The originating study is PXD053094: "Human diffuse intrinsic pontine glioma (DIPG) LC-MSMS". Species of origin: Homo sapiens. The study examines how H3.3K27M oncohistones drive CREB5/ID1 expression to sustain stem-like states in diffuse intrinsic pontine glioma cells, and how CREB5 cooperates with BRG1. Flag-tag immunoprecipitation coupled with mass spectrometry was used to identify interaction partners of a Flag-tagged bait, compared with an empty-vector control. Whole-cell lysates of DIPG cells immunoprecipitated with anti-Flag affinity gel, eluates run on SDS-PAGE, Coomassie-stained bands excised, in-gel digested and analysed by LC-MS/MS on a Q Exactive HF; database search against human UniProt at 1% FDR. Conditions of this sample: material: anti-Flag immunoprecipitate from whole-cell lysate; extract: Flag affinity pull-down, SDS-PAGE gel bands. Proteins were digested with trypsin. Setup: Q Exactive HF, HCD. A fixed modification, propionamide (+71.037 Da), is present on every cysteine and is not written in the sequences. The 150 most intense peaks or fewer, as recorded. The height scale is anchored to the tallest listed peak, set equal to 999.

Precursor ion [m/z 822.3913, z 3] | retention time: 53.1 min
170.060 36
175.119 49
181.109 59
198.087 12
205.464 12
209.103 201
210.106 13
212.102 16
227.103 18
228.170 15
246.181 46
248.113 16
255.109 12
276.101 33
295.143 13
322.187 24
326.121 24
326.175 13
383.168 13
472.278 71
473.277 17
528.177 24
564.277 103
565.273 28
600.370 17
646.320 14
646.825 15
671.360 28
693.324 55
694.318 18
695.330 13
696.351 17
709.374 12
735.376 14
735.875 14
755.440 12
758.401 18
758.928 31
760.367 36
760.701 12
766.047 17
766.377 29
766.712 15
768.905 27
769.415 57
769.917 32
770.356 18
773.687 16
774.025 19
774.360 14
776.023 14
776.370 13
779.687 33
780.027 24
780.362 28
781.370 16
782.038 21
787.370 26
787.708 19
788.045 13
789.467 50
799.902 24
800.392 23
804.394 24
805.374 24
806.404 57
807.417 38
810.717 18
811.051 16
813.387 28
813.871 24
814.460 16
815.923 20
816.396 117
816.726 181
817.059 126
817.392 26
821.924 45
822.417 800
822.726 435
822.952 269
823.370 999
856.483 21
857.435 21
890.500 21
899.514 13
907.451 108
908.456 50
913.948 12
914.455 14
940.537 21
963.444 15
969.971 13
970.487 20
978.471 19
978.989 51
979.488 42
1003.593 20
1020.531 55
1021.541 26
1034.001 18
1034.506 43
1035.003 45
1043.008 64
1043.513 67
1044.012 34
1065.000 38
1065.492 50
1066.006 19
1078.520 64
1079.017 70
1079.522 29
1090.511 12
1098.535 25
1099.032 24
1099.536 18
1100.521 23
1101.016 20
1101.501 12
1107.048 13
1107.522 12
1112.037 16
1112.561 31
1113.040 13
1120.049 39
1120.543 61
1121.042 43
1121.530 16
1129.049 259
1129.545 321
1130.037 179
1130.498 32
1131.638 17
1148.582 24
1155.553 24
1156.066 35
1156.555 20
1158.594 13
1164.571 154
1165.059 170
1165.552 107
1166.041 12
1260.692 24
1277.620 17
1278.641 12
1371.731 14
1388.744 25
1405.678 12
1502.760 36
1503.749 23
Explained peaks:
671.36 → y6+
940.54 → y8+ +RI
735.38 → y12++
799.90 → y13++ +E
913.95 → y15++ +VE
978.47 → y16++ +E
1043.01 → y17++ +E
1078.52 → y18++ +A
1129.05 → y19++ +T
1164.57 → y20++ +A
209.10 → b2+ +HA
969.97 → y16-NH3++
1034.00 → y17-H2O++
1034.51 → y17-NH3++
1120.05 → y19-H2O++
1120.54 → y19-NH3++
1155.55 → y20-H2O++
181.11 → a2+
816.40 → p-H2O+++
210.11 → b2+ 13C
735.88 → y12++ 13C
816.73 → p-H2O+++ 13C
817.06 → p-H2O+++ 13C2
817.39 → p-H2O+++ 13C3
914.46 → y15++ 13C
1035.00 → y17-NH3++ 13C
1043.51 → y17++ 13C
1044.01 → y17++ 13C2
1079.02 → y18++ 13C
1079.52 → y18++ 13C2
1121.04 → y19-NH3++ 13C
1129.55 → y19++ 13C
1130.04 → y19++ 13C2
Peptide call: HATAEEVEEEERDRIPGPVCK 90%
Elemental formula: C102H165N31O38S
Mass error: -5.3 ppm
Intensity explained: 30%
Cleavages seen: 10 of 20
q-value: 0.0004
Protein match: Ribosome biogenesis protein BRX1 homolog (BRIX1, Q8TDN6)
Location: 33-53
Species: Homo sapiens
Observed mass: 2464.152 Da